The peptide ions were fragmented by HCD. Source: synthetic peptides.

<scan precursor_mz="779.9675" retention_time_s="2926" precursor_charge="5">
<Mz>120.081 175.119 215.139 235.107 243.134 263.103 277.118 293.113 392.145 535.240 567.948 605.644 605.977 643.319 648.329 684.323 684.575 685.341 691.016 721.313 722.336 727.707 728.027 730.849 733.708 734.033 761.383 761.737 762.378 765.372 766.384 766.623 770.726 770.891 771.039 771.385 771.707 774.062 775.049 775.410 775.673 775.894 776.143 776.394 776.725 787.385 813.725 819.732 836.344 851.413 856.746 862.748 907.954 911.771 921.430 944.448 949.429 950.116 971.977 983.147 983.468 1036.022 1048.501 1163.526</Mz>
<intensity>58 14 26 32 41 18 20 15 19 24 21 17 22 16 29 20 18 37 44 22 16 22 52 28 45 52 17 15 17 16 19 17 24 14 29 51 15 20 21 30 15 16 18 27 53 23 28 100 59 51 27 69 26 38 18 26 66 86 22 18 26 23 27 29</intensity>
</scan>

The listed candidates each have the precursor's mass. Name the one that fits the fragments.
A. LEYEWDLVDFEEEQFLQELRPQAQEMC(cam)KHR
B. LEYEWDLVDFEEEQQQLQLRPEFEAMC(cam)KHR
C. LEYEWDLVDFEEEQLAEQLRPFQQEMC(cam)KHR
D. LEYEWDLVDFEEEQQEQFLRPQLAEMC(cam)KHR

Candidate B.

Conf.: 99%
Fragment ions: 175.12 (y1); 730.85 (y11++); 787.39 (y12++); 851.41 (y13++); 567.95 (y13+++); 907.95 (y14++); 605.64 (y14+++); 971.98 (y15++); 648.33 (y15+++); 1036.02 (y16++); 691.02 (y16+++); 733.71 (y17+++); 776.73 (y18+++); 819.73 (y19+++); 862.75 (y20+++); 911.77 (y21+++); 950.12 (y22+++); 983.15 (y23+++); 243.13 (b2); 535.24 (b4); 721.31 (b5); 836.34 (b6); 949.43 (b7); 1048.50 (b8); 1163.53 (b9); 722.34 (y11-NH3++); 215.14 (a2); 235.11 (int DF-CO); 263.10 (int DF); 277.12 (int FE); 293.11 (int EY); 392.15 (int DFE); 120.08 (imm(F)); 605.98 (y14+++ 13C)